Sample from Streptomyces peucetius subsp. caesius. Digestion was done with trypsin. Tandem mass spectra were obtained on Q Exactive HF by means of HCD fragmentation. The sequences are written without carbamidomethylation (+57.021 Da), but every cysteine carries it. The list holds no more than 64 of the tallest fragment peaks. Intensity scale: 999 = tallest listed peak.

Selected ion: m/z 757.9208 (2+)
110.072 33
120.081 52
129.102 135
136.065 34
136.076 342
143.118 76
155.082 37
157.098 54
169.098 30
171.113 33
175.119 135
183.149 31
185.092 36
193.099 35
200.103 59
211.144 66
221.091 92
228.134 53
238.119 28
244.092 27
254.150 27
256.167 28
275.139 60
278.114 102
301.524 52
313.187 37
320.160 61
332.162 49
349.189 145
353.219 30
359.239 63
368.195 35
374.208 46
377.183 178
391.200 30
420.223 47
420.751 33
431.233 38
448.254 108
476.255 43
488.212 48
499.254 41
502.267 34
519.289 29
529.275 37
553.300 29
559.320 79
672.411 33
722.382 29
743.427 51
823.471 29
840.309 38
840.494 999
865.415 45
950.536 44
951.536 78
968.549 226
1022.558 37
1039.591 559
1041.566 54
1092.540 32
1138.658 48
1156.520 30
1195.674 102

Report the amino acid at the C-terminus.
Arginine [R].

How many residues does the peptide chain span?
Residue count: 15.

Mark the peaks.
m/z 129.10: a2
m/z 136.08: immonium Y
m/z 143.12: int(VA-CO)
m/z 157.10: b2
m/z 169.10: int(PA)
m/z 171.11: int(VA)
m/z 175.12: y1
m/z 193.10: int(GY-CO)
m/z 200.10: int(AQ)
m/z 221.09: int(GY)
m/z 228.13: int(GVA)
m/z 256.17: int(AIA)
m/z 278.11: int(GYG)
m/z 320.16: b3
m/z 349.19: a4
m/z 353.22: int(PAIA)
m/z 359.24: y3
m/z 368.20: int(AQPA)
m/z 377.18: b4
m/z 391.20: int(YGVA)
m/z 420.75: y8^2
m/z 448.25: a5
m/z 476.26: b5
m/z 529.28: b6-H2O
m/z 553.30: int(PAIAEA)
m/z 559.32: y5
m/z 672.41: y6
m/z 823.47: y8-NH3
m/z 840.49: y8
m/z 950.54: y9-H2O
m/z 951.54: y9-NH3
m/z 968.55: y9
m/z 1022.56: y10-NH3
m/z 1039.59: y10
m/z 1138.66: y11
m/z 1195.67: y12

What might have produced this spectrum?
VGYGVAQPAIAEALR
Confidence: 0.99

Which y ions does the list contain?
y1, y3, y5, y6, y8, y9, y10, y11 and y12.

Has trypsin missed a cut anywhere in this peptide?
It has none.

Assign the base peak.
The ion observed at m/z 840.494 is y8. It represents the last 8 residues (PAIAEALR), charge 1+.

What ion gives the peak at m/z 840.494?
That peak, m/z 840.494, is y8: the last 8 residues (PAIAEALR), charge 1+.